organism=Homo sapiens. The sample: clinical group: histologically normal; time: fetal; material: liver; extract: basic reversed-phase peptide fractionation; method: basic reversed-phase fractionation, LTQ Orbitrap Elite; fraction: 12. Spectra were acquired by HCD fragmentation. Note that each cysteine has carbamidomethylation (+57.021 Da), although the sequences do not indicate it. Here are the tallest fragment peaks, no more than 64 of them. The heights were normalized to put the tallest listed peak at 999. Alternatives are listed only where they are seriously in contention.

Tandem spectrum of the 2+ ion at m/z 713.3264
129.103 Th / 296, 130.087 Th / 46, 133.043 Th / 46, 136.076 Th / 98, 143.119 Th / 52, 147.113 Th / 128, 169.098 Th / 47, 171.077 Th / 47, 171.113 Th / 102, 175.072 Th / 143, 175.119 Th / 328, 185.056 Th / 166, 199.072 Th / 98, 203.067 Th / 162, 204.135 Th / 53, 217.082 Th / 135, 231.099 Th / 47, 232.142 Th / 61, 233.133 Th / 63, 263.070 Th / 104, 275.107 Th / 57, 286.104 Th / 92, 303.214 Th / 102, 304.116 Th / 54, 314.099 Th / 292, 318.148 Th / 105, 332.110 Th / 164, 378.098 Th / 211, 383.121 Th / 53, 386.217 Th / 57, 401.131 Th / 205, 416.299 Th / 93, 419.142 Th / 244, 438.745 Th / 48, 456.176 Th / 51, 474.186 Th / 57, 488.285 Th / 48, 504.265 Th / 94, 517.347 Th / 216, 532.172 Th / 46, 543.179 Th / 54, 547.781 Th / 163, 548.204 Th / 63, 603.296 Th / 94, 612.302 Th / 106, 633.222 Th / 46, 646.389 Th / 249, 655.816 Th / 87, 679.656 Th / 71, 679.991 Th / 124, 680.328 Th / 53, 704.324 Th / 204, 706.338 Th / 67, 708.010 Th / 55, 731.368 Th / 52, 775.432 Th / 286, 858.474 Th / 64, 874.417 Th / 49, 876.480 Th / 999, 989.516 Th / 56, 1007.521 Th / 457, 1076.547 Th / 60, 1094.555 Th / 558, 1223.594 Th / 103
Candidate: N[+0.9840]SESMTEETLKR
Confidence: strong
Mods: deamidation on N1 | Molecular formula: C56H96N16O25S | From protein: Carbamoyl-phosphate synthase [ammonia], mitochondrial (CPS1, P31327) | Measured neutral mass: 1424.638 Da
Annotation: 175.119 = y1, 303.214 = y2, 416.299 = y3, 517.347 = y4, 646.389 = y5, 775.432 = y6, 876.480 = y7, 438.745 = y7^2, 1007.521 = y8, 504.265 = y8^2, 1094.555 = y9, 547.781 = y9^2, 1223.594 = y10, 612.302 = y10^2, 655.816 = y11^2, 203.067 = b2, 332.110 = b3, 419.142 = b4, 858.474 = y7-H2O, 989.516 = y8-H2O, 1076.547 = y9-H2O, 603.296 = y10-H2O^2, 185.056 = b2-H2O, 314.099 = b3-H2O, 401.131 = b4-H2O, 532.172 = b5-H2O, 633.222 = b6-H2O, 175.072 = a2, 304.116 = a3, 704.324 = precursor-H2O^2, 199.072 = internal SE-H2O, 217.082 = internal SE, 231.099 = internal TE